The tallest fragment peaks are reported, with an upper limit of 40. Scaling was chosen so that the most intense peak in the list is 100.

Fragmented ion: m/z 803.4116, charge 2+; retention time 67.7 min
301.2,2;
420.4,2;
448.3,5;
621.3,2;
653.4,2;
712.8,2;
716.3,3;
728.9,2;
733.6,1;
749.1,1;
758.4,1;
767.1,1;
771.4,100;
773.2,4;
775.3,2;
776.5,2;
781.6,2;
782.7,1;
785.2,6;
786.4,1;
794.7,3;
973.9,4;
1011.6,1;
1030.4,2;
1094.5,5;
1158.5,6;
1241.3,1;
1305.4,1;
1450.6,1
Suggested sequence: [TMT6plex]-AFPGM[Oxidation]C[Carbamidomethyl]TYGK[TMT6plex]
Certainty: fairly confident, 90%
Also possible: -
Mods: a TMT 6/10/11-plex tag on the N-terminus, oxidation on M5, carbamidomethylation on C6 and a TMT 6/10/11-plex tag on K10; Error: -0.6 ppm; Explained intensity: 11%; Backbone bonds with an ion: 2 of 9; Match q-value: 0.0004; Protein: Fibrillin-2 (FBN2, P35556); Species: Homo sapiens; Measured neutral mass: 1604.809 Da
Ions assigned: [(301.2, "b1"), (448.3, "b2"), (653.4, "y9++"), (794.7, "parent-H2O++"), (1158.5, "y8")]

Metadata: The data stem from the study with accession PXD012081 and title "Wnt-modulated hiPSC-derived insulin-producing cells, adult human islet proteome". The sample was taken from Homo sapiens. Conditions of this sample: run type: fraction series; material: hiPSC-derived pancreatic endocrine cells and adult pancreatic islets (mixed in TMT pool); extract: basic pH reversed-phase peptide fraction. Proteins were digested with trypsin. Fragmentation was carried out by CID, with Orbitrap Fusion as the instrument. Fragment masses are of low resolution, good to about 0.5 m/z.